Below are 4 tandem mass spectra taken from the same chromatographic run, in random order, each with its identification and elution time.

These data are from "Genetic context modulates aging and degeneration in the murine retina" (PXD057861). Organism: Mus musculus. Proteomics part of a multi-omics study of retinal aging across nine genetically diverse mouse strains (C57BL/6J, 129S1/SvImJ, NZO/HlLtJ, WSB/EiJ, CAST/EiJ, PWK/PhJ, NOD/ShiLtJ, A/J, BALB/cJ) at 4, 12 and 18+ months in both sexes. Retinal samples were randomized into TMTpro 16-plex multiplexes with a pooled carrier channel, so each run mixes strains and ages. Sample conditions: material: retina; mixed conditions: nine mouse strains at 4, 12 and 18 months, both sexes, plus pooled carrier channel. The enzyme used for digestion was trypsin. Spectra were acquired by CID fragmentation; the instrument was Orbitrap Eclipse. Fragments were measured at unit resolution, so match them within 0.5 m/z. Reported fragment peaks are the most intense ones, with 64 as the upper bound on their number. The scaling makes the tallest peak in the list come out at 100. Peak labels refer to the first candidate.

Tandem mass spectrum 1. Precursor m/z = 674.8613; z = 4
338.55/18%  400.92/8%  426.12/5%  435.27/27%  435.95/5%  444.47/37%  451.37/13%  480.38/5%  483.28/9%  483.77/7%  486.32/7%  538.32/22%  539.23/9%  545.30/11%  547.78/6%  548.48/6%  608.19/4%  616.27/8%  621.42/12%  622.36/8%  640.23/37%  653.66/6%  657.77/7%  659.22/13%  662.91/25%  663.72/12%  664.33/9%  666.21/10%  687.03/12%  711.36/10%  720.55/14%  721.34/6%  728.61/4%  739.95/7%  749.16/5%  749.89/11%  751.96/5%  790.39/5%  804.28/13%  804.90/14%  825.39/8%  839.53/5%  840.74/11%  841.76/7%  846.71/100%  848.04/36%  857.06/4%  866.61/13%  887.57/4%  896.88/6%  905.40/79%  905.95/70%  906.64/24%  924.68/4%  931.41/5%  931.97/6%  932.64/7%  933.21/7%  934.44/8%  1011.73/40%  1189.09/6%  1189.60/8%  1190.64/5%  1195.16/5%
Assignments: y1 451.37, y2 538.32, y3++ 338.55, y4 790.39, y5 887.57, y5++ 444.47, y7++ 545.30, y10++ 687.03, y13++ 866.61, b3++ 483.28, b6++ 662.91, b7++ 711.36, b8++ 739.95, b9++ 804.90, b10++ 848.04, b11++ 905.40, b13++ 1011.73, b14+++ 720.55, y2 13C 539.23
Putative IDs:
- (+304.21)-LK(+304.21)DETEPGESDPDHSK(+304.21) (near certain, 99%)
Recorded at 47.6 min

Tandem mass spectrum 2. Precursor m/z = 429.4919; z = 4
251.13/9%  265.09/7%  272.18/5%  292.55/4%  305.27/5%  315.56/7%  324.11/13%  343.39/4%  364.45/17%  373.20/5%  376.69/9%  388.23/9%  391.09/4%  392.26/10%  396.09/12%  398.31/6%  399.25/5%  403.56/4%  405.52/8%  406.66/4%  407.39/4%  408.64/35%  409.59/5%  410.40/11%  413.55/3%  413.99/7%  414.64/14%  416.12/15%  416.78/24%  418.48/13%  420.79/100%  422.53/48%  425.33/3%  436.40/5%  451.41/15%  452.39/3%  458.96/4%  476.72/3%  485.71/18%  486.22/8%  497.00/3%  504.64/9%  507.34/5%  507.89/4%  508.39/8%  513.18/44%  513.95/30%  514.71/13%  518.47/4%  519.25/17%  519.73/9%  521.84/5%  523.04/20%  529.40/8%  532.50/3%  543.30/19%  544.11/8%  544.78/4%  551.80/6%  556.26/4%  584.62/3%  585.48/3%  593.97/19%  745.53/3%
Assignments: y1 451.41, y5++ 485.71, y6++ 543.30, y7++ 593.97, b1 392.26, b2 529.40, b7+++ 376.69, b8+++ 422.53, b4-H2O++ or a1 364.45, y1 13C 452.39
Putative IDs:
- (+304.21)-SHTDERPHK(+304.21) (near certain, 98%)
Recorded at 22.8 min

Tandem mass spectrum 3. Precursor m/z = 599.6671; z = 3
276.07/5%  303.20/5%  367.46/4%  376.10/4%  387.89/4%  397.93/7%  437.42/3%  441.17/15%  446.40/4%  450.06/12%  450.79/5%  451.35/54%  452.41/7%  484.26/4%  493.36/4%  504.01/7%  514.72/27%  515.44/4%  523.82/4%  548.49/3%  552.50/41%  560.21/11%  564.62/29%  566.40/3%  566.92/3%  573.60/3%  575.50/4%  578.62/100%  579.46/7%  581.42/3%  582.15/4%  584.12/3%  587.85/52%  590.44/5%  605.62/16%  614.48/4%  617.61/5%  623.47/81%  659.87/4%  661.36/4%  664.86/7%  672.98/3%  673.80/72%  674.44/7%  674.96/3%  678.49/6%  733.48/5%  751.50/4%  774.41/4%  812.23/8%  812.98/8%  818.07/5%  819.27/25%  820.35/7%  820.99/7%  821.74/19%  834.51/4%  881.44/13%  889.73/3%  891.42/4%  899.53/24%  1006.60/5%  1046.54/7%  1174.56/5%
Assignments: y1 451.35, y2 552.50, y3 623.47, y4 751.50, y5++ 450.06, y6++ 493.36, b5 899.53, b6 1046.54, b6++ 523.82, b7 1174.56, b7++ 587.85, y4-H2O 733.48, b6-H2O++ 514.72, b9++ or y9++ 673.80
Putative IDs:
- (+304.21)-FC(+57.02)SLSFQATK(+304.21) (near certain, 99%)
Recorded at 89.4 min

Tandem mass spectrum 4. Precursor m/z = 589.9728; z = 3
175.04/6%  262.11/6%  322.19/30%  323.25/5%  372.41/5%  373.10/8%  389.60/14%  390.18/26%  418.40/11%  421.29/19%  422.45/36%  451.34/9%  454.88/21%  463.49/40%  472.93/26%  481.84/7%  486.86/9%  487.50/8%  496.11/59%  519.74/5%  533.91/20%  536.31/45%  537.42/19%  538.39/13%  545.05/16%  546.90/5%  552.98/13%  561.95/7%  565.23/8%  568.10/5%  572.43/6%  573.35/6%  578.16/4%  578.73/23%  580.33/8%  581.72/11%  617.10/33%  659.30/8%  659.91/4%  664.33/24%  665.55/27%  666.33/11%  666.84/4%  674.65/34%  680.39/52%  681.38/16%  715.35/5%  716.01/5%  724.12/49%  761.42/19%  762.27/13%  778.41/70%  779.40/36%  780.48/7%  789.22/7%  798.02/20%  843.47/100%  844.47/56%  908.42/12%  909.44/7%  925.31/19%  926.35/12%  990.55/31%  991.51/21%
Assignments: y1 175.04, y2 322.19, y3 421.29, y4 536.31, y5 664.33, y6 778.41, y6++ 389.60, y7 925.31, y7++ 463.49, y8++ 545.05, b1 418.40, b2 565.23, b3 680.39, b4 843.47, b5 990.55, b5++ 496.11, b6++ 552.98, b7++ 617.10, b8++ 674.65, b9++ 724.12, y7-NH3 908.42, y10-H2O++ 666.84, b5-H2O++ 486.86, b8-H2O++ 665.55, b3 13C 681.38, y6 13C 779.40, b4 13C 844.47, y7-NH3 13C 909.44, y7 13C 926.35, b5 13C 991.51
Putative IDs:
- (+304.21)-LFDYFNQDVFR (near certain, 99%)
Recorded at 126.5 min